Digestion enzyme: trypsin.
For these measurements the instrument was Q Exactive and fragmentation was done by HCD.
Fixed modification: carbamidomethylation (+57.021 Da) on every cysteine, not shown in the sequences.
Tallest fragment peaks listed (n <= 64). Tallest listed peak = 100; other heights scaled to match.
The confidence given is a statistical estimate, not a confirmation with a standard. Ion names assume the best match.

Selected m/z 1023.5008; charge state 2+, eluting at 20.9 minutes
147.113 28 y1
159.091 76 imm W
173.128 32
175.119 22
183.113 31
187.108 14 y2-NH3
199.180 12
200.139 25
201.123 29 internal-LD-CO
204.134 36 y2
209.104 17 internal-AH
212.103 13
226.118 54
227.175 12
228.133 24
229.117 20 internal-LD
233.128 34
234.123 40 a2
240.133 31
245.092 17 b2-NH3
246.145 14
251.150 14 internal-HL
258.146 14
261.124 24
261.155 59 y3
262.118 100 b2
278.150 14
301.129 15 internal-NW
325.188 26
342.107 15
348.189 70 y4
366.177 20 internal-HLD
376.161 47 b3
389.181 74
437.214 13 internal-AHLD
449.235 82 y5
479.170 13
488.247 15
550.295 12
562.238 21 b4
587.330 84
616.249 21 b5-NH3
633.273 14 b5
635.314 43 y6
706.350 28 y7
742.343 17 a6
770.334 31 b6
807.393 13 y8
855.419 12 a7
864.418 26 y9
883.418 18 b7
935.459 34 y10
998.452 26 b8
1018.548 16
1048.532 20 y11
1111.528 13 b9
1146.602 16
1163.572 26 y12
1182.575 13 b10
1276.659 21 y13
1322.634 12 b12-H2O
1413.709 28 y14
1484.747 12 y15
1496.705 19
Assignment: NFNWAHLDIAGTAWTSGGK
Certainty: strong, 90%
Mass error: +5.6 ppm | Bonds covered: 17 of 18 | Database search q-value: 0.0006 | Observed mass: 2044.987 Da